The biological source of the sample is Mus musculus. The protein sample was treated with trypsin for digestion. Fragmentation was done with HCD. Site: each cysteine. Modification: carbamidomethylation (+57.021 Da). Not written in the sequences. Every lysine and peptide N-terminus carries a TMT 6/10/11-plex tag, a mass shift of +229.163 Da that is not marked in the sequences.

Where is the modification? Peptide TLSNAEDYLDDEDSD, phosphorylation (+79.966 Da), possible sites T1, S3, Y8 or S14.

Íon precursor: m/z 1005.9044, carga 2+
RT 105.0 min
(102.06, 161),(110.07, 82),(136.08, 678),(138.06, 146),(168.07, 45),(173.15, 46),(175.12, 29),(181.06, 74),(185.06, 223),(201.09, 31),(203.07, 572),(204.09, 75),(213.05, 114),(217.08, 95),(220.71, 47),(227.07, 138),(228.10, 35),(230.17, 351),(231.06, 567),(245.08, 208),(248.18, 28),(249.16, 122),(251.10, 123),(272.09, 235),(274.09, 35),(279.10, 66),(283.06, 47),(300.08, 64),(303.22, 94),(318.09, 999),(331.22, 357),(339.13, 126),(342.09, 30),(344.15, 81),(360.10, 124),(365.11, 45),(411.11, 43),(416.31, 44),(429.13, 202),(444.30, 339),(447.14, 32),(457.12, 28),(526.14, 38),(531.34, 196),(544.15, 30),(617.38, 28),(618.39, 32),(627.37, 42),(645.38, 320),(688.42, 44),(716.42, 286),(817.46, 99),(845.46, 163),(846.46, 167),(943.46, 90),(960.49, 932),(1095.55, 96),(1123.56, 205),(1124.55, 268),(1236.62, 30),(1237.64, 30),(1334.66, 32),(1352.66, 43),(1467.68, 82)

b8 at 1123.56 and b9 at 1236.62 can be matched with the modification on S14, but not with it on Y8. What is seen for b4 at 645.38, b5 at 716.42 and b7 at 960.49 fits S14 and does not fit S3. When tested against b1 at 331.22, b2 at 444.30 and b7 at 960.49, the placement at S14 holds and the placement at T1 does not. The site is S14, that is, TLSNAEDYLDDEDS[Phospho]D.

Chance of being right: 0.99
Marked peaks: imm(E) (102.06) | imm(Y) (136.08) | internal AE (201.09) | y2-H3PO4 (203.07) | internal ED-CO (217.08) | internal ED-H2O (227.07) | whole tag (230.17) | internal DD (231.06) | internal ED (245.08) | internal DY-CO (251.10) | internal DY (279.10) | a1 (303.22) | y3-H3PO4 (318.09) | b1 (331.22) | internal DDE-H2O (342.09) | internal LDD (344.15) | internal DDE (360.10) | a2 (416.31) | b2 (444.30) | y4-H3PO4 (447.14) | b3 (531.34) | a4 (617.38) | b4-H2O (627.37) | b4 (645.38) | a5 (688.42) | b5 (716.42) | a6 (817.46) | b6 (845.46) | b6 iso1 (846.46) | b7-NH3 (943.46) | b7 (960.49) | a8 (1095.55) | b8 (1123.56) | b8 iso1 (1124.55) | b9 (1236.62) | b9 iso1 (1237.64)